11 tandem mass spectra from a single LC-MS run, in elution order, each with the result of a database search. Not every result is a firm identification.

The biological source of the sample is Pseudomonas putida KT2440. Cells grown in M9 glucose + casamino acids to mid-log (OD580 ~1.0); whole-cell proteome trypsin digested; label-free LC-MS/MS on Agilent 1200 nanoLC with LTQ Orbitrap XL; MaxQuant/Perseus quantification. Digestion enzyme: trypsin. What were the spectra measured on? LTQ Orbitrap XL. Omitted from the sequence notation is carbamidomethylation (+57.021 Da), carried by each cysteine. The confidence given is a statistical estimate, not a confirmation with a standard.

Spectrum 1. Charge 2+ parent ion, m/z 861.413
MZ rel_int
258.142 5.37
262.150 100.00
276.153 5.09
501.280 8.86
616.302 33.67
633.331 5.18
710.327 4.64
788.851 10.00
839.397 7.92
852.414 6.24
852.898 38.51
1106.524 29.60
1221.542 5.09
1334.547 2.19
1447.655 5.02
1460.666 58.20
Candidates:
#1 TRKDDGSQWTVADSR, 0.60
#2 none of these, 0.40
What each peak is: y2 (262.15) | b13 (1460.67) | parent-NH3^2+ (852.90) | b5 (616.30) | y10 (1106.52) | b4 (501.28) | parent-H2O^2+ (852.41) | y11 (1221.54) | y13-NH3 (1447.66)

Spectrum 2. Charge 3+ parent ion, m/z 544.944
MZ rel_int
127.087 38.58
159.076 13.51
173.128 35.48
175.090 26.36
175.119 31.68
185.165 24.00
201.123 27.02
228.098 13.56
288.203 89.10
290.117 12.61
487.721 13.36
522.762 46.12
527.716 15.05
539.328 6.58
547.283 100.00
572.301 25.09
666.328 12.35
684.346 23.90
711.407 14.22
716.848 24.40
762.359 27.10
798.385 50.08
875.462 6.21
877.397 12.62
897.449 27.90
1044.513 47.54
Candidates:
#1 ISTGMVFVNHPSTSR, 0.99
PTMs: none | Molecular formula: C70H113N21O22S | Protein: NAD+-dependent succinate semialdehyde dehydrogenase (sad-I, Q88K05) | Species: Pseudomonas putida
What each peak is: y5 (547.28) | y7 (798.39) | y9 (1044.51) | y9^2+ (522.76) | a2 (173.13) | y1 (175.12) | y8 (897.45) | b2 (201.12) | y10^2+ (572.30) | y13^2+ (716.85) | y6 (684.35) | int(TG) (159.08) | int(TGM) (290.12) | y12^2+ (666.33)

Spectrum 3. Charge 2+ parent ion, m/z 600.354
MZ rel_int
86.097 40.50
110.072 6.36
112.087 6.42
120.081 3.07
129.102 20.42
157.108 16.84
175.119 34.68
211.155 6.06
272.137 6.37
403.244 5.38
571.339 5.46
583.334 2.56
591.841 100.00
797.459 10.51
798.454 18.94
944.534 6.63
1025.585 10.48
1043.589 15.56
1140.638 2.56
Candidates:
#1 RVFPAININR, 0.99
PTMs: none | Molecular formula: C54H90N18O13 | Protein: Transcription termination factor Rho (rho, Q88CG7) | Species: Pseudomonas putida
What each peak is: parent-NH3^2+ (591.84) | immonium L/I (86.10) | y1 (175.12) | b7 (798.45) | y1-H2O (157.11) | y9 (1043.59) | y7 (797.46) | b9 (1025.59) | y8 (944.53) | immonium R-NH3 (112.09) | y2-NH3 (272.14) | b5 (571.34) | b3 (403.24) | immonium F (120.08)

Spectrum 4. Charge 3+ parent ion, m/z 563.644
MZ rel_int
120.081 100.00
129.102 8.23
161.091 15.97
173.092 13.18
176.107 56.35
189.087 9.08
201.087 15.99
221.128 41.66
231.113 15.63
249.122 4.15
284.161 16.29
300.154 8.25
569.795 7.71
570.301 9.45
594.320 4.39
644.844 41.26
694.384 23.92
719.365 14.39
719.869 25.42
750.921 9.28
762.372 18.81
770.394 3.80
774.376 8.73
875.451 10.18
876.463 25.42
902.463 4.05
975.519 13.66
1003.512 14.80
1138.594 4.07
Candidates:
#1 TSLVTALTKDDQQIR, 0.99
PTMs: none | Molecular formula: C71H125N21O26 | Protein: Guanylate kinase (gmk, Q88C87) | Species: Pseudomonas putida
What each peak is: y11^2+ (644.84) | y12^2+ (694.38) | b3-H2O (284.16) | a2 (161.09) | y8 (1003.51) | y13^2+ (750.92) | b2 (189.09) | y6 (774.38) | y10^2+ (594.32) | y7 (902.46)

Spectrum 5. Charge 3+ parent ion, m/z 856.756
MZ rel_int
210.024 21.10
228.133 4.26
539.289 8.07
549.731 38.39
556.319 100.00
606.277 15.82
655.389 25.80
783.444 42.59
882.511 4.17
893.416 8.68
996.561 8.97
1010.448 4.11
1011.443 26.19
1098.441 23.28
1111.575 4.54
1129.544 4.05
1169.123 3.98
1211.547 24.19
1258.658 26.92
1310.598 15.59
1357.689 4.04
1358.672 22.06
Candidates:
#1 LGQHASDTCQIVFDNVQVPVANR, 0.90
PTMs: only the fixed ones | Molecular formula: C109H174N34O36S | Protein: 3-sulfinopropanoyl-CoA desulfinase (acd, Q88KS3) | Species: Pseudomonas putida
What each peak is: y5 (556.32) | y7 (783.44) | b10^2+ (549.73) | y11 (1258.66) | y6 (655.39) | b11 (1211.55) | b11^2+ (606.28) | b12 (1310.60) | y9 (996.56) | b16^2+ (893.42) | y5-NH3 (539.29) | y10 (1111.58) | int(VQ) (228.13) | y8 (882.51)

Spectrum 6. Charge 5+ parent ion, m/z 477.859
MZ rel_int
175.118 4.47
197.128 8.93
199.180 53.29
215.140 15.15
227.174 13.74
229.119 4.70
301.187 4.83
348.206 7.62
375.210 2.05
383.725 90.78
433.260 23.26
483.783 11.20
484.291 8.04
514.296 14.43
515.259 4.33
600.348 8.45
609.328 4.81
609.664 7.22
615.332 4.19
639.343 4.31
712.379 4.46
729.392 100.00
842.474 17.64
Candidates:
#1 ELLDAGLLHEDVNTVAGHGLRR, 0.90
PTMs: none | Molecular formula: C102H169N33O33 | Protein: Phosphogluconate dehydratase (edd, Q88P43) | Species: Pseudomonas putida
What each peak is: y7^2+ (383.73) | int(LL-CO) (199.18) | y8^2+ (433.26) | a2 (215.14) | int(LL) (227.17) | y9^2+ (483.78) | y6^2+ (348.21) | int(LD) (229.12) | y1 (175.12) | b7 (712.38) | y12-NH3^2+ (639.34) | y17^3+ (615.33) | y7-NH3^2+ (375.21)

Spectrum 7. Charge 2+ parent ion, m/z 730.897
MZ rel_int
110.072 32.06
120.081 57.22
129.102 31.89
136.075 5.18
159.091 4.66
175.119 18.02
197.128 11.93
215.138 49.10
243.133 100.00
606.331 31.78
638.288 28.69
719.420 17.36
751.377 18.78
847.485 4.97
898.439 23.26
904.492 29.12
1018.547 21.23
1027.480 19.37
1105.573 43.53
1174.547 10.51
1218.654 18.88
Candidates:
#1 IEISNGGALGGGLFR, 0.99
PTMs: none | Molecular formula: C64H105N19O20 | Protein: histidine kinase (PP_0769, Q88PS9) | Species: Pseudomonas putida
What each peak is: b2 (243.13) | immonium F (120.08) | a2 (215.14) | y12 (1105.57) | y6 (606.33) | y10 (904.49) | y11 (1018.55) | y13 (1218.65) | y1 (175.12) | y7 (719.42) | y9 (847.49)

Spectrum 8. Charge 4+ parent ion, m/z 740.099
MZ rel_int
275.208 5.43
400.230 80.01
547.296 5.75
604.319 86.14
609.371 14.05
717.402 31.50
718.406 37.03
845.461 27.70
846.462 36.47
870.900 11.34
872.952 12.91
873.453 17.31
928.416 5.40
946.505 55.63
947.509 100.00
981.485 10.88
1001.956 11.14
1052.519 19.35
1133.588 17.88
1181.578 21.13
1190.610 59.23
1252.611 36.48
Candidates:
#1 GLKPVNWCFDCGSALAEAEVEYADKK, 0.90
PTMs: only the fixed ones | Molecular formula: C130H197N33O42S2 | Protein: Isoleucine--tRNA ligase (ileS, Q88Q92) | Species: Pseudomonas putida
What each peak is: y11 (1252.61) | y10 (1181.58) | y9 (1052.52) | b6 (609.37) | y16^2+ (870.90) | y18^2+ (1001.96) | y8 (981.49) | y2 (275.21) | y17^2+ (928.42)
Likely also present: GMVGWTQIGFPGAR/2 at m/z 738.87, with y4 (400.23) | y5 (547.30) | y6 (604.32) | y7 (717.40) | y8 (845.46) | y9 (946.51)

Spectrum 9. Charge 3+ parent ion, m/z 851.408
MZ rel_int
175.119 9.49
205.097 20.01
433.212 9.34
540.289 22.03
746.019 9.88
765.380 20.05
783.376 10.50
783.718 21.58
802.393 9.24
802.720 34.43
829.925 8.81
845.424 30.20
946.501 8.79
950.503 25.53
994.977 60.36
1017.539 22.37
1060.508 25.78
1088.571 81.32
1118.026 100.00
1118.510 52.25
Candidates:
#1 FGIDMNTDHTLEEVGKQFDVTR, 0.90
PTMs: none | Molecular formula: C110H170N30O38S | Protein: RNA polymerase sigma factor RpoD (rpoD, P52327) | Species: Pseudomonas putida
What each peak is: y19^2+ (1118.03) | y17^2+ (994.98) | y18^2+ (1060.51) | y8 (950.50) | y6 (765.38) | b2 (205.10) | y20^3+ (783.38) | y1 (175.12) | b4 (433.21) | y14^2+ (829.93)

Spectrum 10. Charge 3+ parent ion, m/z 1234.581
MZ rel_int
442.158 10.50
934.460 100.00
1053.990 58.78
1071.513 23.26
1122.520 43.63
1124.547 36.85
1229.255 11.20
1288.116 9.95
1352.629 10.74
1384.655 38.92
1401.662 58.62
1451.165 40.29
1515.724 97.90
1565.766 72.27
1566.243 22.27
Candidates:
#1 SEDGALVEVVESKDHPWFVACQFHPEFTSTPR, 0.60
#2 none of these, 0.40
What each peak is: y8 (934.46) | y25^2+ (1515.72) | y17^2+ (1053.99) | y23^2+ (1401.66) | y18^2+ (1122.52) | y24^2+ (1451.17) | b24^2+ (1384.66) | y9 (1071.51) | b5-H2O (442.16)

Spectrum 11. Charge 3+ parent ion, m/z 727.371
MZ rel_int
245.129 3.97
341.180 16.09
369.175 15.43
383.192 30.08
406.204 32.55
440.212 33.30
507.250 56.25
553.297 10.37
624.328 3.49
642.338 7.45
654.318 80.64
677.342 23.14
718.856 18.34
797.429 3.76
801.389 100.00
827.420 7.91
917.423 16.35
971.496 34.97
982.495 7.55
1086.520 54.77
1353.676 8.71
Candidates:
#1 ETGVALAANPGIDGLFFTGSSR, 0.90
PTMs: none | Molecular formula: C96H150N26O32 | Protein: N-succinylglutamate 5-semialdehyde dehydrogenase (astD, Q88EI4) | Species: Pseudomonas putida
What each peak is: y7 (801.39) | y6 (654.32) | y5 (507.25) | y10 (1086.52) | y9 (971.50) | b5-H2O (440.21) | y4 (406.20) | int(PGID) (383.19) | y13^2+ (677.34) | b4-H2O (369.18) | b6-H2O (553.30) | y13 (1353.68) | b9 (827.42) | b7 (642.34) | b7-H2O (624.33)